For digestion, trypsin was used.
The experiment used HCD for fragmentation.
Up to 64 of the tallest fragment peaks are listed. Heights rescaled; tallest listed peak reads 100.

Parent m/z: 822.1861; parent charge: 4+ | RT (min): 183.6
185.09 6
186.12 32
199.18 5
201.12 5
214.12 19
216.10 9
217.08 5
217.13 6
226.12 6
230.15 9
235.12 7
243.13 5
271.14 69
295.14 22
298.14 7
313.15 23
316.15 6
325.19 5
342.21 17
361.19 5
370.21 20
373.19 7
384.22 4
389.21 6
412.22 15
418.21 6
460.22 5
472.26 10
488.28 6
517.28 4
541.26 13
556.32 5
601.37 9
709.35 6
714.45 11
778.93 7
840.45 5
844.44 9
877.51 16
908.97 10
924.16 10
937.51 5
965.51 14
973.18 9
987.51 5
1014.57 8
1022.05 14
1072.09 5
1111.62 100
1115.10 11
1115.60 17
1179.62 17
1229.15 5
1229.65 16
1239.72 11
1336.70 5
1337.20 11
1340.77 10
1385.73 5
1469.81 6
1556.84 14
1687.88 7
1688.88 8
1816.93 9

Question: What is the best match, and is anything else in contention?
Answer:
* GVNVFPSQVESVLLEMSETKPHYLLVVDR, probability 99%

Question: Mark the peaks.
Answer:
389.21 → y3
488.28 → y4
601.37 → y5
714.45 → y6
877.51 → y7
1014.57 → y8
1111.62 → y9
556.32 → y9^2
1239.72 → y10
1340.77 → y11
1556.84 → y13
778.93 → y13^2
1687.88 → y14
844.44 → y14^2
908.97 → y15^2
965.51 → y16^2
1022.05 → y17^2
1115.10 → y19^2
1179.62 → y20^2
1229.15 → y21^2
1336.70 → y23^2
271.14 → b3
370.21 → b4
517.28 → b5
1816.93 → b17
342.21 → a4
185.09 → int(PS)
186.12 → int(VN-CO)
214.12 → int(VN)
216.10 → int(SQ)
217.08 → int(ES)
230.15 → int(TK)
235.12 → int(PH)
243.13 → int(LE)
295.14 → int(PSQ-H2O)
298.14 → int(VES-H2O)
313.15 → int(PSQ)
316.15 → int(VES)
361.19 → int(NVF)
412.22 → int(PSQV)
460.22 → int(FPSQ)
541.26 → int(PSQVE)
1115.60 → y19^2 M+1
1337.20 → y23^2 M+1
1688.88 → y14 M+1

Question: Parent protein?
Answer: Phenylacetate-coenzyme A ligase (paaK, Q8KG56), residues 334 to 362.